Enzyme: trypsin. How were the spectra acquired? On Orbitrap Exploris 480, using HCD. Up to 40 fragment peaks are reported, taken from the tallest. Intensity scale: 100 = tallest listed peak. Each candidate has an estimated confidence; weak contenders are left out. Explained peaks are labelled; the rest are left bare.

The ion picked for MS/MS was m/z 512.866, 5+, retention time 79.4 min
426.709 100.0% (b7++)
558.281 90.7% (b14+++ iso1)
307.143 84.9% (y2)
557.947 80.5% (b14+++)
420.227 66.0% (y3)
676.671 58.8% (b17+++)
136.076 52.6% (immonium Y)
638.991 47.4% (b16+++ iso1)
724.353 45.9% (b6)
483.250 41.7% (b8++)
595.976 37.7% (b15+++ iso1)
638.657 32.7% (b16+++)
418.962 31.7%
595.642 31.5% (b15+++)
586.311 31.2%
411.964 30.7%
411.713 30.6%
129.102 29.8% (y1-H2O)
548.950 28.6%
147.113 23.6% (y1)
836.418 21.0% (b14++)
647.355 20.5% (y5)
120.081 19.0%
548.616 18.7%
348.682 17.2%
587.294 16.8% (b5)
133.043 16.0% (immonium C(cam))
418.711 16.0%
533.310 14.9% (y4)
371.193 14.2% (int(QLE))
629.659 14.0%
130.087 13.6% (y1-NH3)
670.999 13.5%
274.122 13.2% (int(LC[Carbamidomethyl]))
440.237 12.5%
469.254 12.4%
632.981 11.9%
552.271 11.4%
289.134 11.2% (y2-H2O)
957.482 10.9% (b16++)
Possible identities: {"AD[Dehydrated]RVYHQLMGHRPQLENLLC[Carbamidomethyl]K": "85%"}
Mods: dehydration on D2 and carbamidomethylation on C20
Molecular formula: C111H178N36O30S2
Matched intensity: 77%
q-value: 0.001